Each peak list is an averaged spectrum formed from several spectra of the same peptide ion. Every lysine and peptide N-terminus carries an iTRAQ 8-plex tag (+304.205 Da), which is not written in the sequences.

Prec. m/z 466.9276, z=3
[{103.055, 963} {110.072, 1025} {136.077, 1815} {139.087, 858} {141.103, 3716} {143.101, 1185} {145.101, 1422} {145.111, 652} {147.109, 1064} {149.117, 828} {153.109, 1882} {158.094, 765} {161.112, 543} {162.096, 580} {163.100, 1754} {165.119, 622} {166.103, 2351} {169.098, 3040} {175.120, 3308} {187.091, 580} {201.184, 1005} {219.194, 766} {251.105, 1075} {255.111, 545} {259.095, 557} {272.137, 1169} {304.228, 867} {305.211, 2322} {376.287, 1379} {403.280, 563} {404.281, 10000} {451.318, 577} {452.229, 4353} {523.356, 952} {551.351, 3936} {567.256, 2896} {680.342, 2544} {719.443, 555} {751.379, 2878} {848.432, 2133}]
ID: VFPAIDYNR (0.99)
Modifications: only the fixed ones | Elemental formula: C58[13C]7H99N16[15N]O17 | Monoisotopic mass: 1397.7610 Da | Intensity explained: 68% | Species: Escherichia coli | Order taken from the database: Y7-N8
Labelled peaks: 136.077 = Imm-Y, 141.103 = internal PA-CO, 158.094 = y1-NH3, 169.098 = internal PA, 175.120 = y1, 272.137 = y2-NH3, 305.211 = tag ion, 376.287 = a1, 404.281 = b1, 452.229 = y3, 523.356 = a2, 551.351 = b2, 567.256 = y4, 680.342 = y5, 719.443 = b4, 751.379 = y6, 848.432 = y7

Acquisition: The sample was taken from Escherichia coli. Fragmentation type: HCD.